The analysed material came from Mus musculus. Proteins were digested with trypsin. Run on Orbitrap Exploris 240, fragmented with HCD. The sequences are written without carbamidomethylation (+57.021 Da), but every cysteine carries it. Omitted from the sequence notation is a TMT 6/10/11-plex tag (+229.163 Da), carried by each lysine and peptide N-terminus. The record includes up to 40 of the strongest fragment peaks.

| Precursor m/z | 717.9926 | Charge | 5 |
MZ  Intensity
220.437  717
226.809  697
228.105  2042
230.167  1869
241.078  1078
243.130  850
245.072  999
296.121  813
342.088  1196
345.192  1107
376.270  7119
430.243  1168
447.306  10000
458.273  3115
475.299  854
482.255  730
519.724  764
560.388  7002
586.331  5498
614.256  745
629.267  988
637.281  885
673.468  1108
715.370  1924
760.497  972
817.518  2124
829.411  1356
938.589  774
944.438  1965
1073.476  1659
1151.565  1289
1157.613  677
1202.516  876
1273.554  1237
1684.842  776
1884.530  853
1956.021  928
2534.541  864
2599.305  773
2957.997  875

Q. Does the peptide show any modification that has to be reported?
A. No.

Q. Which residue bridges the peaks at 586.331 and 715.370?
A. The two peaks differ by 129.039; this matches glutamate (E), residue mass 129.043.

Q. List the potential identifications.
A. DIQENDEEAVQVKEQSILELGSLLAK [high, 99%]

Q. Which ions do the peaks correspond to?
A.
  230.167 cleaved tag
  243.130 int(LE)
  245.072 int(DE)
  345.192 b1
  376.270 y1
  447.306 y2
  458.273 b2
  560.388 y3
  586.331 b3
  673.468 y4
  715.370 b4
  760.497 y5
  817.518 y6
  829.411 b5
  944.438 b6
  1073.476 b7
  1202.516 b8
  1273.554 b9

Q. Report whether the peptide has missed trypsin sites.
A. It contains 1, located after K13.